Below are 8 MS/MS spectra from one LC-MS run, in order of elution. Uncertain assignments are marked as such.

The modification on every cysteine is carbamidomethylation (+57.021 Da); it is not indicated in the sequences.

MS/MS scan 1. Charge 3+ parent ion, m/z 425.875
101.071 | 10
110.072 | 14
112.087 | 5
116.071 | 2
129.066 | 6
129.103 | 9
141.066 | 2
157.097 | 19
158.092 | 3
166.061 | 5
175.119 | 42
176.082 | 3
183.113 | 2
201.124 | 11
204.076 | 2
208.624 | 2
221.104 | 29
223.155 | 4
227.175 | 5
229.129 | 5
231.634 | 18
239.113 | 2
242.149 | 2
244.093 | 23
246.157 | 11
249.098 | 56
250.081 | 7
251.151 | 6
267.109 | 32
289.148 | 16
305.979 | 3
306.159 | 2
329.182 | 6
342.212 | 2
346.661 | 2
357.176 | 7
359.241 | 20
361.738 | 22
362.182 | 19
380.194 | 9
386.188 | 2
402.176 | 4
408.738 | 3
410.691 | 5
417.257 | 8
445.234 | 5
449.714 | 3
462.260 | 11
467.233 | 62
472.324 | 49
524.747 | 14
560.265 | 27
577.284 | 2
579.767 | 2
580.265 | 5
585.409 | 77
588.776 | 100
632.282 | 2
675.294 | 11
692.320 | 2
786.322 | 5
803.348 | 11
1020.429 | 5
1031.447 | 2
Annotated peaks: 101.071 imm. Q, 112.087 imm. R-NH3, 129.066 internal GA, 129.103 a(2), 157.097 b(2), 158.092 y(1)-NH3, 175.119 y(1), 231.634 y(3) 2+, 242.149 internal LQ, 244.093 internal QD, 289.148 y(4) 2+, 346.661 y(5) 2+, 357.176 internal DLQ, 402.176 y(6)-NH3 2+, 410.691 y(6) 2+, 445.234 y(3)-NH3, 462.260 y(3), 467.233 y(7) 2+, 524.747 y(8) 2+, 560.265 y(9) 2+, 577.284 y(4), 579.767 y(10)-H2O 2+, 580.265 y(10)-NH3 2+, 588.776 y(10) 2+, 675.294 y(5)-NH3, 692.320 y(5), 803.348 y(6)-NH3
Call: VGADLQDDMRR
Match confidence: 99%
Chemical formula: C50H86N18O19S
Monoisotopic mass: 1274.6037 Da
Bonds covered: 9 of 10
Species: Homo sapiens
Probable second peptide in the scan: EHLLLAR/2 at m/z 426.26, with 246.157 y(2), 267.109 b(2), 359.241 y(3), 380.194 b(3), 472.324 y(4), 585.409 y(5)

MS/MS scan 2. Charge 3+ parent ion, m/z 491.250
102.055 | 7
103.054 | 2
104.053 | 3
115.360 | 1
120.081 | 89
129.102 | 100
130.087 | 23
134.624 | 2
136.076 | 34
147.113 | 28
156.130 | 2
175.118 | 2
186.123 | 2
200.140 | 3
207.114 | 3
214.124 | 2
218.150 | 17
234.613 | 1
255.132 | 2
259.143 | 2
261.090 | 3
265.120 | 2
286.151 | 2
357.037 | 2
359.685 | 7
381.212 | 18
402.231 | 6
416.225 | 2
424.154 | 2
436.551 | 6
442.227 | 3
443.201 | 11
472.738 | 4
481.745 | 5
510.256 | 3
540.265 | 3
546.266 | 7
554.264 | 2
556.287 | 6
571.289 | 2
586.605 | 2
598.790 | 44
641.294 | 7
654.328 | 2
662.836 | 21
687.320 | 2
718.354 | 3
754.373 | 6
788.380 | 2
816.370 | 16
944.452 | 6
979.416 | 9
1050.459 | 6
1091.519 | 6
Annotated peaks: 102.055 imm. E, 104.053 imm. M, 120.081 imm. F, 129.102 y(1)-H2O, 130.087 y(1)-NH3, 136.076 imm. Y, 147.113 y(1), 186.123 internal KG, 200.140 y(2)-H2O, 218.150 y(2), 259.143 b(2)-NH3, 261.090 internal ME, 359.685 b(6) 2+, 381.212 y(3), 416.225 b(7) 2+, 424.154 internal MEY, 442.227 y(11) 3+, 443.201 internal GRND, 472.738 b(8)-H2O 2+, 481.745 b(8) 2+, 510.256 y(4), 546.266 b(9) 2+, 598.790 y(10) 2+, 641.294 y(5), 654.328 y(11)-NH3 2+, 662.836 y(11) 2+, 718.354 b(6), 754.373 y(6), 1091.519 b(9)
Call: FKGRNDLMEYAK
Match confidence: 99%
Chemical formula: C65H102N18O19S
Monoisotopic mass: 1470.7289 Da
Bonds covered: 8 of 11
Species: Homo sapiens

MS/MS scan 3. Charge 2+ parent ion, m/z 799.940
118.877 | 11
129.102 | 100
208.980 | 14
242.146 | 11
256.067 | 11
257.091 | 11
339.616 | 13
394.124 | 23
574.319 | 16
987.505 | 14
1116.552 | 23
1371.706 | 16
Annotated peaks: 129.102 y(1)-H2O, 574.319 y(5), 987.505 y(9), 1116.552 y(10), 1371.706 y(13)
Call: KVAAIEALNDGELQK
Match confidence: 90%
Chemical formula: C69H119N19O24
Monoisotopic mass: 1597.8675 Da
Bonds covered: 4 of 14

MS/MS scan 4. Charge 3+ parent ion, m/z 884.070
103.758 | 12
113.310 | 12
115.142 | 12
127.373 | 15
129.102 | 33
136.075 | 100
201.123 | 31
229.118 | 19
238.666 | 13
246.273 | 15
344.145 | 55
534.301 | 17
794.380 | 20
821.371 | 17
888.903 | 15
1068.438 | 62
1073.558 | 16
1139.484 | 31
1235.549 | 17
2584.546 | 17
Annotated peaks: 129.102 y(1)-H2O, 136.075 imm. Y, 201.123 a(2), 229.118 b(2), 344.145 b(3), 534.301 y(4), 794.380 internal PNKQYY, 821.371 y(7), 1068.438 y(9), 1139.484 y(10), 1235.549 b(10)
Call: DLDFNPNKQYYLASCGDDCKVK
Match confidence: 90%
Chemical formula: C114H172N30O39S2
Monoisotopic mass: 2649.1839 Da
Bonds covered: 7 of 21
Species: Homo sapiens

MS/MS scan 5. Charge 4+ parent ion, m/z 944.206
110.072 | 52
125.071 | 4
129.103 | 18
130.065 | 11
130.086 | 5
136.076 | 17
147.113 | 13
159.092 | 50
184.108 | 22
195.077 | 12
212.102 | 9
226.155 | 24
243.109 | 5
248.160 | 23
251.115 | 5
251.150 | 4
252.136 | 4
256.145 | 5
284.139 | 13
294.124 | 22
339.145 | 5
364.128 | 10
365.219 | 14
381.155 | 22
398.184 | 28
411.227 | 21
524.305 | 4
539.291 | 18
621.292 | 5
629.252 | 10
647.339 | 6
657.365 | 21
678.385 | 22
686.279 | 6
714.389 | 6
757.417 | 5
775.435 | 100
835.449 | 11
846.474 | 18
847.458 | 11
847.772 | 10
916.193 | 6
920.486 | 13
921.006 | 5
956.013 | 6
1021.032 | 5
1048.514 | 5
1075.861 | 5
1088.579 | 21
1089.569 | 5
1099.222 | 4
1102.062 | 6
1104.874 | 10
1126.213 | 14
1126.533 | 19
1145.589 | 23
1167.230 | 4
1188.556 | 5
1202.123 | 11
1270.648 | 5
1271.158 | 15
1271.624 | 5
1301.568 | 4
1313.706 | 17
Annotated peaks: 110.072 imm. H, 129.103 y(1)-H2O, 130.086 y(1)-NH3, 136.076 imm. Y, 147.113 y(1), 159.092 imm. W, 184.108 a(2), 195.077 b(2)-NH3, 212.102 b(2), 226.155 internal PK, 243.109 internal NQ, 248.160 y(2), 251.150 internal HI, 252.136 internal PPG, 256.145 internal PW-CO, 284.139 internal PW, 365.219 internal PPGL, 381.155 b(3)-NH3, 398.184 b(3), 411.227 y(3), 524.305 y(4), 539.291 internal PKNQA, 657.365 y(12) 2+, 678.385 y(6), 686.279 b(11) 2+, 714.389 y(13) 2+, 757.417 y(7)-H2O, 775.435 y(7), 835.449 y(15) 2+, 846.474 y(8), 847.458 y(23) 3+, 920.486 y(17) 2+, 956.013 y(18) 2+, 1088.579 y(10), 1102.062 y(20) 2+, 1126.213 y(30) 3+, 1145.589 y(21) 2+, 1202.123 y(22) 2+, 1270.648 y(23) 2+, 1313.706 y(12)
Call: NPWSM(+15.99)DENLMHISYEAGILENPKNQAPPGLYTK
Match confidence: 60%
Also possible: NPWSMDENLM(+15.99)HISYEAGILENPKNQAPPGLYTK [40%]
Positional isomers that this scan does not fully resolve.
Species: Homo sapiens

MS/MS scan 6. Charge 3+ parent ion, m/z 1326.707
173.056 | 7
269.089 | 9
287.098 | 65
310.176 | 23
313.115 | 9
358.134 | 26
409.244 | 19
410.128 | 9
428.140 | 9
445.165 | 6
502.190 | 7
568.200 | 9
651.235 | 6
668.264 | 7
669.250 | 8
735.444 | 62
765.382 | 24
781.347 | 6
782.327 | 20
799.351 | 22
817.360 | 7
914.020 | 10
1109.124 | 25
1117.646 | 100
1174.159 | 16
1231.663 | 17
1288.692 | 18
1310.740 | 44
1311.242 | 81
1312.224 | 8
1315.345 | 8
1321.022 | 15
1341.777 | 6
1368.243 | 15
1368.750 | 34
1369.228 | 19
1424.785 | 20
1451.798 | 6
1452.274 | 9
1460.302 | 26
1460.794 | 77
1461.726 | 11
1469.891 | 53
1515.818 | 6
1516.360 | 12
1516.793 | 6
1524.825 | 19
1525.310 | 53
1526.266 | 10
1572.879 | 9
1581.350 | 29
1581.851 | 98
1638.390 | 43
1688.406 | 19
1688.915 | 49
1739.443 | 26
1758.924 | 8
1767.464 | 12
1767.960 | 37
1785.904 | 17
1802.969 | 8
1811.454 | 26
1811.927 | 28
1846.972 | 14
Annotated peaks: 173.056 b(2), 269.089 b(3)-H2O, 287.098 b(3), 310.176 y(2), 358.134 b(4), 409.244 y(3), 428.140 b(5)-NH3, 445.165 b(5), 502.190 b(6), 735.444 y(12) 2+, 799.351 b(9)-H2O, 817.360 b(9), 1109.124 y(19)-NH3 2+, 1117.646 y(19) 2+, 1174.159 y(20) 2+, 1310.740 y(22) 2+, 1311.242 y(22) 2+ 13C, 1321.022 precursor-NH3 3+, 1341.777 y(11), 1368.243 y(23) 2+, 1368.750 y(23) 2+ 13C, 1424.785 y(24) 2+, 1451.798 y(25)-NH3 2+, 1460.302 y(25) 2+, 1460.794 y(25) 2+ 13C, 1469.891 y(12), 1515.818 y(26)-H2O 2+, 1524.825 y(26) 2+, 1572.879 y(27)-NH3 2+, 1581.350 y(27) 2+, 1581.851 y(27) 2+ 13C, 1688.406 y(29) 2+, 1688.915 y(29) 2+ 13C, 1767.464 y(31) 2+, 1767.960 y(31) 2+ 13C
Call: DGNASGTTLLEALDCILPPTRPTDKPLRLPLQDVYK
Match confidence: 99%
Chemical formula: C175H289N47O56S
Monoisotopic mass: 3977.0932 Da
Bonds covered: 18 of 35

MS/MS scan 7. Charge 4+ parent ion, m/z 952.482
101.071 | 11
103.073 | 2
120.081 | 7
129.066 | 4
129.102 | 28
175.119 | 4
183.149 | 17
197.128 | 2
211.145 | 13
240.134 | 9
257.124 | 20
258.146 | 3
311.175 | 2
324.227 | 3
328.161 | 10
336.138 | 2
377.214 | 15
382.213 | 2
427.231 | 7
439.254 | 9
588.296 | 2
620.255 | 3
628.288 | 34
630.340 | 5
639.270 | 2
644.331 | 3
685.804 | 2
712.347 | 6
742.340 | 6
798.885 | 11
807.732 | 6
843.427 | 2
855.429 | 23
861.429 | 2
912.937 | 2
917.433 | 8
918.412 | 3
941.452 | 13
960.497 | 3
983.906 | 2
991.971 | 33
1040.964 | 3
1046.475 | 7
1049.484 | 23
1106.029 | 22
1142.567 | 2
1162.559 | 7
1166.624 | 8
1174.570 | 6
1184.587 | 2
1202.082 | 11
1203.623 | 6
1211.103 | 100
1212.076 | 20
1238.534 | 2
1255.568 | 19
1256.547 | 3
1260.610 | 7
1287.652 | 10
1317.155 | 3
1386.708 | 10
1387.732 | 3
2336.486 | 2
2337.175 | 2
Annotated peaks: 101.071 a(2), 120.081 imm. F, 129.066 b(2), 175.119 y(1), 183.149 internal PL-CO, 197.128 internal VP, 211.145 internal PL, 240.134 internal EK-H2O, 257.124 b(3), 258.146 internal EK, 324.227 internal PLL, 328.161 b(4), 377.214 y(3), 427.231 b(5), 439.254 internal PLLD, 628.288 y(11) 2+, 639.270 b(7)-H2O, 644.331 b(12) 2+, 685.804 y(12) 2+, 742.340 y(13) 2+, 798.885 y(14) 2+, 807.732 y(22) 3+, 855.429 y(15) 2+, 912.937 y(16) 2+, 917.433 b(9), 941.452 y(17) 2+, 991.971 y(18) 2+, 1040.964 y(19)-NH3 2+, 1046.475 b(10), 1049.484 y(19) 2+, 1106.029 y(20) 2+, 1162.559 y(21) 2+, 1174.570 b(11), 1202.082 y(22)-H2O 2+, 1211.103 y(22) 2+, 1238.534 y(11)-NH3, 1255.568 y(11), 1287.652 b(12), 1317.155 y(24) 2+, 1386.708 b(13)
Call: AGQAVDDFIEKLVPLLDTGDIIIDGGNSEYRDTTR
Match confidence: 99%
Chemical formula: C165H264N44O59
Monoisotopic mass: 3805.9010 Da
Bonds covered: 22 of 34
Species: Homo sapiens

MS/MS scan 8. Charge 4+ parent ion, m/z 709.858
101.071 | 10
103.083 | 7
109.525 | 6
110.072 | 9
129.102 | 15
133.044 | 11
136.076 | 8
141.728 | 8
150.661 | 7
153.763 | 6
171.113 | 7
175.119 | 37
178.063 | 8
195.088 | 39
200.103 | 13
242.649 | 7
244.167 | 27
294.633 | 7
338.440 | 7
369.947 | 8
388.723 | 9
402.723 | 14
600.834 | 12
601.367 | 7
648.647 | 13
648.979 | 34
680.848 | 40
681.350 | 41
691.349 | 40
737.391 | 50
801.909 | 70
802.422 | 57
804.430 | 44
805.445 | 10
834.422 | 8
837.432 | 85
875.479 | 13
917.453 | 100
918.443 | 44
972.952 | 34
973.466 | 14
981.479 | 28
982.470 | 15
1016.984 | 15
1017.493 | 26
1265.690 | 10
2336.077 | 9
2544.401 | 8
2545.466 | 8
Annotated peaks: 101.071 imm. Q, 110.072 imm. H, 133.044 imm. C(cam), 171.113 internal LG, 175.119 y(1), 195.088 b(2), 200.103 internal AQ, 402.723 b(9) 2+, 600.834 y(10) 2+, 680.848 y(11) 2+, 681.350 y(11) 2+ 13C, 691.349 b(8), 737.391 y(12) 2+, 801.909 y(13) 2+, 804.430 b(9), 837.432 y(14) 2+, 875.479 b(10), 917.453 y(15) 2+, 972.952 y(16)-NH3 2+, 981.479 y(16) 2+, 1016.984 y(17) 2+, 1017.493 y(17) 2+ 13C
Call: GHPLGATGLAQCAELCWQLRGEAGKR
Match confidence: 90%
Chemical formula: C120H194N40O36S2
Monoisotopic mass: 2835.4021 Da
Bonds covered: 11 of 25
Species: Homo sapiens

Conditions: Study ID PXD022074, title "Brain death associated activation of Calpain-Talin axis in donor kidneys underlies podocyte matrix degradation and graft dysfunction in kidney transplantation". Taxon: Homo sapiens. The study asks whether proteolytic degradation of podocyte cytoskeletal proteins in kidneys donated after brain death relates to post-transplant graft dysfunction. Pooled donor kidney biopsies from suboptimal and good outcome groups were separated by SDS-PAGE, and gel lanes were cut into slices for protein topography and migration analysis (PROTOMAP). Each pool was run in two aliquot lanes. Recorded for this sample: run type: fraction series; material: kidney cortex biopsy, pooled; fraction: gel slice 14. Digestion: trypsin. These spectra were measured on Q Exactive HF.